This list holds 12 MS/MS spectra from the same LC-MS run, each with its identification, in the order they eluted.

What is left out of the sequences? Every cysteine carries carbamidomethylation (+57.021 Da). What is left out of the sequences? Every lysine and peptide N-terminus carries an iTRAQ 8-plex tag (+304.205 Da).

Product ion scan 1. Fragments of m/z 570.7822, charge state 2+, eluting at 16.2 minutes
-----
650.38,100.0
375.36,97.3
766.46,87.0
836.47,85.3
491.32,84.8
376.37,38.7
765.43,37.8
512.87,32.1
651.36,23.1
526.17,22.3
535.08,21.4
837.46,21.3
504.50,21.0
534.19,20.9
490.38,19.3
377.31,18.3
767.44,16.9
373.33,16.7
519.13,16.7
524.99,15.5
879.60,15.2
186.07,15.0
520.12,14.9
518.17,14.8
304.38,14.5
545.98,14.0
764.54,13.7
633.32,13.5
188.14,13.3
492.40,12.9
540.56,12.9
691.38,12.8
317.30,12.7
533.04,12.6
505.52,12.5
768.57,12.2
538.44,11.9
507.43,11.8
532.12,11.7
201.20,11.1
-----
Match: ADCDISR (almost certain, 99%)
Precursor error: -4.3 ppm
Share of listed intensity explained: 46%
Bond coverage: 5 of 6
Source protein: Myosin phosphatase Rho-interacting protein (Mprip, Q9ERE6)
Assignments: 375.36 [y3] | 490.38 [y4] | 650.38 [y5] | 765.43 [y6] | 491.32 [b2] | 766.46 [b4] | 879.60 [b5] | 633.32 [b3-H2O or y5-NH3] | 492.40 [b2 isotope] | 767.44 [b4 isotope]

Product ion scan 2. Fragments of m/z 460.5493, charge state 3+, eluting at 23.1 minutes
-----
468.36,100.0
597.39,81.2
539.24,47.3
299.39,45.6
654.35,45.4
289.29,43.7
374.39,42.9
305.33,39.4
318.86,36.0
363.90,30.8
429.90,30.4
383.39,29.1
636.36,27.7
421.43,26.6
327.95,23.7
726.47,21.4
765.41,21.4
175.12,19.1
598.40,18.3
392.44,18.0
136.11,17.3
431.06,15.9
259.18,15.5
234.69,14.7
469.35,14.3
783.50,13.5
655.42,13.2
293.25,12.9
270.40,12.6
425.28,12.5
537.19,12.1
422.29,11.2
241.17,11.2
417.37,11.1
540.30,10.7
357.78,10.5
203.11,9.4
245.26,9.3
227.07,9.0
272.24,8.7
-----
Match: YEEDSYNR (almost certain, 99%)
Precursor error: -3.4 ppm
Share of listed intensity explained: 69%
Bond coverage: 6 of 7
Assignments: 175.12 [y1] | 289.29 [y2] | 539.24 [y4] | 270.40 [y4++] | 654.35 [y5] | 327.95 [y5++] | 783.50 [y6] | 392.44 [y6++] | 468.36 [b1] | 597.39 [b2] | 299.39 [b2++] | 726.47 [b3] | 363.90 [b3++] | 421.43 [b4++] | 272.24 [y2-NH3] | 636.36 [y5-H2O] | 765.41 [y6-H2O] | 383.39 [y6-H2O++] | 136.11 [Y immonium] | 469.35 [b1 isotope] | 540.30 [y4 isotope] | 598.40 [b2 isotope] | 655.42 [y5 isotope]

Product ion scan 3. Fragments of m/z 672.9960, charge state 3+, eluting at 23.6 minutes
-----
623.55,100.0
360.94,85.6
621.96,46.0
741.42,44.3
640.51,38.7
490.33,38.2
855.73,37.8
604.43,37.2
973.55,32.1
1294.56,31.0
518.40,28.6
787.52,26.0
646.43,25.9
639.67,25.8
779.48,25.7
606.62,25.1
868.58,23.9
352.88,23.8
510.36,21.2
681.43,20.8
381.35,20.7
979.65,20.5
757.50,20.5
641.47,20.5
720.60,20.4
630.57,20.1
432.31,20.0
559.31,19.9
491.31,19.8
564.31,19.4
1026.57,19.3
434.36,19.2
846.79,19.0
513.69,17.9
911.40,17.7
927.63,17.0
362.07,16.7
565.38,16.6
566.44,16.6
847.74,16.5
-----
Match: GGAPAEGEGTETPPEASR (highly likely, 90%)
Precursor error: -2.0 ppm
Share of listed intensity explained: 27%
Bond coverage: 6 of 17
Source protein: DNA (cytosine-5)-methyltransferase 3A (Dnmt3a, Q1LZ53)
Assignments: 559.31 [y5] | 757.50 [y7] | 490.33 [b3] | 787.52 [b6] | 973.55 [b8] | 681.43 [b12++] | 868.58 [y8-H2O] | 1026.57 [y10-H2O] | 640.51 [b5-H2O] | 621.96 [b11-H2O++] | 641.47 [b5-H2O isotope]

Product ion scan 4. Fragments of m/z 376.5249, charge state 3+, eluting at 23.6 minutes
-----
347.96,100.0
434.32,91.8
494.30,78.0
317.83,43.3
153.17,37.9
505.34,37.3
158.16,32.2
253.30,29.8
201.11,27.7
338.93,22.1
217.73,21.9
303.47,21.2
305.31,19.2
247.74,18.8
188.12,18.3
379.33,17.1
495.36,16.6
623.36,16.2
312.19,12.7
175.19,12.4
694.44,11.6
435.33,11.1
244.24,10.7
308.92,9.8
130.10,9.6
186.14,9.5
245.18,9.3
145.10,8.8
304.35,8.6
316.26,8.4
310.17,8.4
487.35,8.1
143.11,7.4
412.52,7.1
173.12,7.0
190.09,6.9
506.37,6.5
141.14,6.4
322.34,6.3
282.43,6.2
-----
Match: EAEDGFR (almost certain, 99%)
Precursor error: -2.9 ppm
Share of listed intensity explained: 63%
Bond coverage: 6 of 6
Assignments: 175.19 [y1] | 322.34 [y2] | 379.33 [y3] | 190.09 [y3++] | 494.30 [y4] | 247.74 [y4++] | 623.36 [y5] | 312.19 [y5++] | 694.44 [y6] | 347.96 [y6++] | 434.32 [b1] | 505.34 [b2] | 317.83 [b3++] | 158.16 [y1-NH3] | 487.35 [b2-H2O] | 435.33 [b1 isotope] | 495.36 [y4 isotope] | 506.37 [b2 isotope]

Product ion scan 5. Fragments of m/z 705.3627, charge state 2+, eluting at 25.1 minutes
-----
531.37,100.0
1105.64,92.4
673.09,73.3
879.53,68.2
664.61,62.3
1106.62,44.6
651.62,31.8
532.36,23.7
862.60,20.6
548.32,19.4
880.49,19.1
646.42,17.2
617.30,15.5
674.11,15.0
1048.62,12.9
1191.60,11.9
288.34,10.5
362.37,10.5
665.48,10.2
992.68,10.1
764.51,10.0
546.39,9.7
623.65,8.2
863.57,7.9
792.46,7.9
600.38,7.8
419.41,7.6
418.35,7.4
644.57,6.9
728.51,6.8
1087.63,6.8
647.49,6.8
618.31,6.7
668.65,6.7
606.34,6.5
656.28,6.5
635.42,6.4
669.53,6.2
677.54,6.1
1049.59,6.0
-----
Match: GGESEDISGVR (almost certain, 99%)
Precursor error: +0.5 ppm
Share of listed intensity explained: 46%
Bond coverage: 7 of 10
Source protein: Acyl-CoA-binding domain-containing protein 5 (Acbd5, A0FKI7)
Assignments: 418.35 [y4] | 531.37 [y5] | 646.42 [y6] | 862.60 [y8] | 1048.62 [y10] | 362.37 [b1] | 419.41 [b2] | 548.32 [b3] | 635.42 [b4] | 764.51 [b5] | 879.53 [b6] | 992.68 [b7] | 617.30 [b4-H2O] | 532.36 [y5 isotope] | 618.31 [b4-H2O isotope] | 647.49 [y6 isotope] | 863.57 [y8 isotope] | 880.49 [b6 isotope] | 1049.59 [y10 isotope]

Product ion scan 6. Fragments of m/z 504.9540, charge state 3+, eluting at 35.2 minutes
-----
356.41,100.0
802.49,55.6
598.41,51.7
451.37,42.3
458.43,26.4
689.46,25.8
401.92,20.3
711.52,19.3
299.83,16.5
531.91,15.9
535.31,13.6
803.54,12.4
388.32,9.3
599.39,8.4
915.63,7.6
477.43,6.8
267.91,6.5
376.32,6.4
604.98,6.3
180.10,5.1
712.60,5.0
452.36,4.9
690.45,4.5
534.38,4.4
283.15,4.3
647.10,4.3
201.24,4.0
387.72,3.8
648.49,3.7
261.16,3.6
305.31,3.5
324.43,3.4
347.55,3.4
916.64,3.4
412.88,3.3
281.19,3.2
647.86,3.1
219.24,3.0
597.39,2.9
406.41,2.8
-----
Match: DDPGIIM[Oxidation]K (almost certain, 99%)
Precursor error: -5.1 ppm
Share of listed intensity explained: 82%
Bond coverage: 5 of 7
Source protein: FGFR1 oncogene partner 2 homolog (Fgfr1op2, Q6TA25)
Assignments: 451.37 [y1] | 598.41 [y2] | 299.83 [y2++] | 711.52 [y3] | 356.41 [y3++] | 412.88 [y4++] | 535.31 [b2] | 689.46 [b4] | 802.49 [b5] | 401.92 [b5++] | 915.63 [b6] | 458.43 [b6++] | 531.91 [b7++] | 452.36 [y1 isotope] | 599.39 [y2 isotope] | 690.45 [b4 isotope] | 712.60 [y3 isotope] | 803.54 [b5 isotope] | 916.64 [b6 isotope]

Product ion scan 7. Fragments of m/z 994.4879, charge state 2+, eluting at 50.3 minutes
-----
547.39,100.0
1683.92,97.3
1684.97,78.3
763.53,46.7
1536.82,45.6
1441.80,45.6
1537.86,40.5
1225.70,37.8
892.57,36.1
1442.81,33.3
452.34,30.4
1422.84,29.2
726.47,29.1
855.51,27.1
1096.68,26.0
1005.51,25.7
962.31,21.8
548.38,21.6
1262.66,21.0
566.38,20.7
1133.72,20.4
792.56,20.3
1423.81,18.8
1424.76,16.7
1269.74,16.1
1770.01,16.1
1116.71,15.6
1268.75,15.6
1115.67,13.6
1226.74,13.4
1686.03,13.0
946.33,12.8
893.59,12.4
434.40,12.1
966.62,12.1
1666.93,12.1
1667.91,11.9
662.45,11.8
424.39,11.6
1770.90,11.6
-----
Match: FNCEQLETDLTASR (almost certain, 99%)
Precursor error: -0.6 ppm
Share of listed intensity explained: 67%
Bond coverage: 10 of 13
Source protein: Golgin B1 (Golgb1, G3V6A8)
Assignments: 434.40 [y4] | 547.39 [y5] | 662.45 [y6] | 763.53 [y7] | 892.57 [y8] | 1005.51 [y9] | 1133.72 [y10] | 1262.66 [y11] | 1422.84 [y12] | 1536.82 [y13] | 452.34 [b1] | 566.38 [b2] | 726.47 [b3] | 855.51 [b4] | 1096.68 [b6] | 1225.70 [b7] | 1441.80 [b9] | 1115.67 [y10-H2O] | 1116.71 [y10-NH3] | 966.62 [b5-NH3] | 424.39 [a1] | 893.59 [y8 isotope] | 1226.74 [b7 isotope] | 1423.81 [y12 isotope] | 1442.81 [b9 isotope] | 1537.86 [y13 isotope]

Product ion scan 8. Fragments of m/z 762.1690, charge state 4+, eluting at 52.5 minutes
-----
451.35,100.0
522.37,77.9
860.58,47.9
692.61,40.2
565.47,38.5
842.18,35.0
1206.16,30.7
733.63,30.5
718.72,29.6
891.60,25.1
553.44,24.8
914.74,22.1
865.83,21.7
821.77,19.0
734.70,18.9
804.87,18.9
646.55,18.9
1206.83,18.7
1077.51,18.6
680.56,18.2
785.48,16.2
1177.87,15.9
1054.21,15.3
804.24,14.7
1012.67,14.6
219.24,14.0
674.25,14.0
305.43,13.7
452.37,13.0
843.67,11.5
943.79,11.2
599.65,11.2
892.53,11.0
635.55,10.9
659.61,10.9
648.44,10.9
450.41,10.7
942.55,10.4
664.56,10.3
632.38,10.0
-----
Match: IDLLDDSCIKNEEAEGLAK (almost certain, 99%)
Precursor error: +0.0 ppm
Share of listed intensity explained: 41%
Bond coverage: 7 of 18
Source protein: Ras-related protein Rab-23 (Rab23, D3ZRM5)
Assignments: 451.35 [y1] | 522.37 [y2] | 635.55 [y3] | 692.61 [y4] | 821.77 [y5] | 646.55 [b3] | 891.60 [b10++] | 1177.87 [b15++] | 1206.16 [b16++] | 1077.51 [b13++ or y14-H2O++] | 452.37 [y1 isotope]

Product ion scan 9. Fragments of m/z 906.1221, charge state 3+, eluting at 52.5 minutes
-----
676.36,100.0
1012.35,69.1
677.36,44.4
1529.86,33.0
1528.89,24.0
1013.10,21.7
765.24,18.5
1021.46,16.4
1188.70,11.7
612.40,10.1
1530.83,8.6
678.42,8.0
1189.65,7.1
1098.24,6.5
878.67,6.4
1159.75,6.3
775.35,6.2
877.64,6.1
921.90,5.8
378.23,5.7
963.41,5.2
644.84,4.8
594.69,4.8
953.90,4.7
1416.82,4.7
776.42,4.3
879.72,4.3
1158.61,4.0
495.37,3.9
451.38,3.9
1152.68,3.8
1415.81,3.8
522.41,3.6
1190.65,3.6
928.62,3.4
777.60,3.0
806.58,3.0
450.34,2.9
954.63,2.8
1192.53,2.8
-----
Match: LYTEEAFEQLPQSTVPEM[Oxidation]QR (highly likely, 90%)
Precursor error: +2.8 ppm
Share of listed intensity explained: 67%
Bond coverage: 8 of 19
Source protein: Probable ATP-dependent RNA helicase DHX35 (Dhx35, A0A0G2JTM6)
Assignments: 450.34 [y3] | 676.36 [y5] | 775.35 [y6] | 963.41 [y8] | 1188.70 [y10] | 594.69 [y10++] | 953.90 [y16++] | 1158.61 [b7] | 1415.81 [b9] | 1528.89 [b10] | 765.24 [b10++] | 877.64 [b12++] | 1021.46 [b15++] | 1012.35 [b15-H2O++] | 677.36 [y5 isotope] | 1189.65 [y10 isotope]

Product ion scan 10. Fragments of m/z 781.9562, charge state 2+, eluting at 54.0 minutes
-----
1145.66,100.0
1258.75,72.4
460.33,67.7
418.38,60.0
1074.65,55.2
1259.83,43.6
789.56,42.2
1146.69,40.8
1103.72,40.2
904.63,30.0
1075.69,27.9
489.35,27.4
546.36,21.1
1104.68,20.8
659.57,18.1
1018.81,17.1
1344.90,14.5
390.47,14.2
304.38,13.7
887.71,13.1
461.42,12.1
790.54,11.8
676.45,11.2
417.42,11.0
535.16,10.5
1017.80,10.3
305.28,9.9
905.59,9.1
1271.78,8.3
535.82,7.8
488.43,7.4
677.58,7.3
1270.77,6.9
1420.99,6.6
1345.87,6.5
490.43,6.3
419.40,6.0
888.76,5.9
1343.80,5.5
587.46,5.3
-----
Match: LAGLDITDATLR (almost certain, 99%)
Precursor error: -0.2 ppm
Share of listed intensity explained: 71%
Bond coverage: 7 of 11
Source protein: [histone H3]-dimethyl-L-lysine(36) demethylase (Kdm2a, A6HYX1)
Assignments: 460.33 [y4] | 676.45 [y6] | 789.56 [y7] | 904.63 [y8] | 1017.80 [y9] | 1074.65 [y10] | 1145.66 [y11] | 418.38 [b1] | 489.35 [b2] | 546.36 [b3] | 659.57 [b4] | 887.71 [b6] | 1103.72 [b8] | 390.47 [a1] | 419.40 [b1 isotope] | 490.43 [b2 isotope] | 790.54 [y7 isotope] | 888.76 [b6 isotope] | 905.59 [y8 isotope] | 1075.69 [y10 isotope] | 1104.68 [b8 isotope] | 1146.69 [y11 isotope]

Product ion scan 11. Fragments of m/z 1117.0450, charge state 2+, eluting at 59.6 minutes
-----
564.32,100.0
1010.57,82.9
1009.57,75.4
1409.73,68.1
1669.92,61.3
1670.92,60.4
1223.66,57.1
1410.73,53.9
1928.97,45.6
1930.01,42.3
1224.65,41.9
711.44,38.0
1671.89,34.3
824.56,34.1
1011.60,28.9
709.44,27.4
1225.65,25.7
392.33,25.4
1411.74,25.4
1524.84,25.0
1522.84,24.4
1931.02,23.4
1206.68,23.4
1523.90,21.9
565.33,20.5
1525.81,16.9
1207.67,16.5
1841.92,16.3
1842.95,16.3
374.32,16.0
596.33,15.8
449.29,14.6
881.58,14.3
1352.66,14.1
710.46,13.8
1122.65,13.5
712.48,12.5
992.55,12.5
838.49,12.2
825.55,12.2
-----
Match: SGDFLGETIGNELFNCR (almost certain, 99%)
Precursor error: -1.5 ppm
Share of listed intensity explained: 79%
Bond coverage: 11 of 16
Source protein: Ubiquitin carboxyl-terminal hydrolase 34 (Usp34, A0A8I5ZVK3)
Assignments: 596.33 [y4] | 709.44 [y5] | 838.49 [y6] | 1009.57 [y8] | 1122.65 [y9] | 1223.66 [y10] | 1352.66 [y11] | 1409.73 [y12] | 1522.84 [y13] | 1669.92 [y14] | 1841.92 [y16] | 392.33 [b1] | 564.32 [b3] | 711.44 [b4] | 824.56 [b5] | 881.58 [b6] | 1010.57 [b7] | 1524.84 [b12] | 449.29 [y3 or b2] | 992.55 [b7-H2O or y8-NH3] | 1206.68 [b9-H2O or y10-NH3] | 565.33 [b3 isotope] | 710.46 [y5 isotope] | 712.48 [b4 isotope] | 825.55 [b5 isotope] | 1011.60 [b7 isotope] | 1410.73 [y12 isotope] | 1523.90 [y13 isotope] | 1525.81 [b12 isotope] | 1670.92 [y14 isotope] | 1842.95 [y16 isotope]

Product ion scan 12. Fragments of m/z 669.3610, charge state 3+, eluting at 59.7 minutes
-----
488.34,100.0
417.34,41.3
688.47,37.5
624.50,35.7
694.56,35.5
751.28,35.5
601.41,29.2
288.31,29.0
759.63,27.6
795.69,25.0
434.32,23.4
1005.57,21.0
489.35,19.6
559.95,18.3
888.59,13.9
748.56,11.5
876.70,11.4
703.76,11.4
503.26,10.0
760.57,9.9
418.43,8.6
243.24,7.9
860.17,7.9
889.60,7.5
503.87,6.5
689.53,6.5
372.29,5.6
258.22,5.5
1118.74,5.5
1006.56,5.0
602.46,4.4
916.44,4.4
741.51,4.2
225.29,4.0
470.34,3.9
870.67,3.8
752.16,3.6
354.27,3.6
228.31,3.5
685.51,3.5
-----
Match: ESQVQELEASLAELR (almost certain, 99%)
Precursor error: -1.1 ppm
Share of listed intensity explained: 93%
Bond coverage: 12 of 14
Source protein: Golgin subfamily A member 2 (Golga2, Q62839)
Assignments: 288.31 [y2] | 417.34 [y3] | 488.34 [y4] | 601.41 [y5] | 688.47 [y6] | 759.63 [y7] | 888.59 [y8] | 434.32 [b1] | 748.56 [b4] | 876.70 [b5] | 1005.57 [b6] | 1118.74 [b7] | 559.95 [b7++] | 624.50 [b8++] | 703.76 [b10++] | 795.69 [b12++] | 860.17 [b13++] | 916.44 [b14++] | 470.34 [y4-H2O] | 741.51 [y7-H2O] | 694.56 [b10-H2O++] | 751.28 [b11-H2O++] | 503.26 [b6++ or b2-H2O] | 418.43 [y3 isotope] | 489.35 [y4 isotope] | 602.46 [y5 isotope] | 689.53 [y6 isotope] | 760.57 [y7 isotope] | 889.60 [y8 isotope] | 1006.56 [b6 isotope]

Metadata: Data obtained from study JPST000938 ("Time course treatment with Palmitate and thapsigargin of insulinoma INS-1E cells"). organism=Rattus rattus. Rat INS-1E insulinoma cells were treated with palmitate or thapsigargin over a time course (0, 4, 16, 24 h) in biological duplicate, each set labelled with iTRAQ 8-plex. The study maps the beta-cell proteome response to lipotoxicity and ER stress. Proteins were subjected to digestion with trypsin. Recorded with CID fragmentation (instrument: LTQ Orbitrap Velos). MS2 resolution: low (0.5 m/z tolerance).